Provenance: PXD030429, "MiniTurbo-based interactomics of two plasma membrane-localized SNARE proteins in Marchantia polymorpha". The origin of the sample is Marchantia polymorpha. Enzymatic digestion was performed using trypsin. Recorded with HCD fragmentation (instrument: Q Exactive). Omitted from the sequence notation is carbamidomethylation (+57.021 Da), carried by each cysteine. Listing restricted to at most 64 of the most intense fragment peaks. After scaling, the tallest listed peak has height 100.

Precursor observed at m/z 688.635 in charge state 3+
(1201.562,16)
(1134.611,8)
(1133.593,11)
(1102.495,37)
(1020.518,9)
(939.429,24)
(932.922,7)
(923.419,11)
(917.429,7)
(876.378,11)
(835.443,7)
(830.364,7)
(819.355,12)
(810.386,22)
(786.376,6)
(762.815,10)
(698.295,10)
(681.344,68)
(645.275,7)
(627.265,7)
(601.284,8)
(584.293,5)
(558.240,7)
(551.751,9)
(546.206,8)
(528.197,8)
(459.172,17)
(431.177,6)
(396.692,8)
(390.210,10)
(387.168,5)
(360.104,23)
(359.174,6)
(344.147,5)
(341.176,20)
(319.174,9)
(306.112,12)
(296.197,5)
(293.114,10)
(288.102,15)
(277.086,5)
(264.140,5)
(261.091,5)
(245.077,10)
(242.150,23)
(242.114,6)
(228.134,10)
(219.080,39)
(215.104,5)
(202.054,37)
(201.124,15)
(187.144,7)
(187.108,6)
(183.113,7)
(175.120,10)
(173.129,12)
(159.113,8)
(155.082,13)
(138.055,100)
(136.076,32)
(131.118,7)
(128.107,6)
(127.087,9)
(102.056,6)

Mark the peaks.
681.344 -> y7; 219.080 -> b2; 1102.495 -> y10; 136.076 -> immonium Y; 939.429 -> y9; 360.104 -> int DED; 810.386 -> y8; 341.176 -> y7++; 459.172 -> int VDED; 1201.562 -> y11; 288.102 -> b3-H2O; 155.082 -> b2-CH4SO; 306.112 -> b3; 923.419 -> y17++; 390.210 -> y4; 175.120 -> y1; 293.114 -> int YE; 245.077 -> int DE; 319.174 -> y3; 551.751 -> y10++; 601.284 -> y11++; 396.692 -> y8-H2O++; 159.113 -> int SV-CO; 830.364 -> y15++; 102.056 -> immonium E; 431.177 -> int SVDE; 187.108 -> int SV; 242.114 -> b3-CH4SO; 215.104 -> int VD; 387.168 -> b4-H2O; 584.293 -> y6; 264.140 -> y5++; 344.147 -> int VDE

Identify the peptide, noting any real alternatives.
AM[+15.9949]SVDEDVVYEEPGHAGSR
Match confidence: secure, 99%
Alternative assignments: -

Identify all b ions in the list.
b2 and b3.

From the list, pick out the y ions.
y1, y3, y4, y5, y6, y7, y8, y9, y10, y11, y15 and y17.